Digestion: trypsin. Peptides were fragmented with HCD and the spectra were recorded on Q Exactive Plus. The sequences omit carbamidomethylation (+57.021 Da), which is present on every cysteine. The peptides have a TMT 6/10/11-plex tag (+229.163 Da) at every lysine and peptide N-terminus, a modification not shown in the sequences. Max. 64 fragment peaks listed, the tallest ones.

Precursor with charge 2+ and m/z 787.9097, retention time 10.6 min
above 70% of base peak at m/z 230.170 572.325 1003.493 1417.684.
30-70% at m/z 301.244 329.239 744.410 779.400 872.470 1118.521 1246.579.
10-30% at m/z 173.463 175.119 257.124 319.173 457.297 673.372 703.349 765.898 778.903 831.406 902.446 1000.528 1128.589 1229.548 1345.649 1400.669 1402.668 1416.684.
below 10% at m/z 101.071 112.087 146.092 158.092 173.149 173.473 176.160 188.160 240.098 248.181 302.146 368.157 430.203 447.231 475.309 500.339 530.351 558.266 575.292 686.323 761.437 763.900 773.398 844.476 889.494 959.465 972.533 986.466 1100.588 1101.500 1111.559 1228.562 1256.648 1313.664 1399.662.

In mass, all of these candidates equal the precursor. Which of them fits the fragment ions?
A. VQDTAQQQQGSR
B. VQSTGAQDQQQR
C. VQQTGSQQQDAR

A; VQDTAQQQQGSR. Matched ions (b and y): 20 for A, 5 for B and 5 for C.

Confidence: high
Peak annotations: 175.12 [y1], 319.17 [y3], 447.23 [y4], 575.29 [y5], 703.35 [y6], 831.41 [y7], 902.45 [y8], 1003.49 [y9], 1118.52 [y10], 1246.58 [y11], 329.24 [b1], 457.30 [b2], 572.33 [b3], 673.37 [b4], 744.41 [b5], 872.47 [b6], 1000.53 [b7], 1128.59 [b8], 1256.65 [b9], 1313.66 [b10], 158.09 [y1-17], 302.15 [y3-17], 430.20 [y4-17], 558.27 [y5-17], 686.32 [y6-17], 986.47 [y9-17], 1101.50 [y10-17], 1228.56 [y11-18], 1229.55 [y11-17], 1111.56 [b8-17], 301.24 [a1], 844.48 [a6], 972.53 [a7], 1100.59 [a8], 778.90 [precursor-18^2], 779.40 [precursor-17^2], 257.12 [internal QQ], 101.07 [imm Q], 112.09 [imm R-17], 230.17 [whole tag]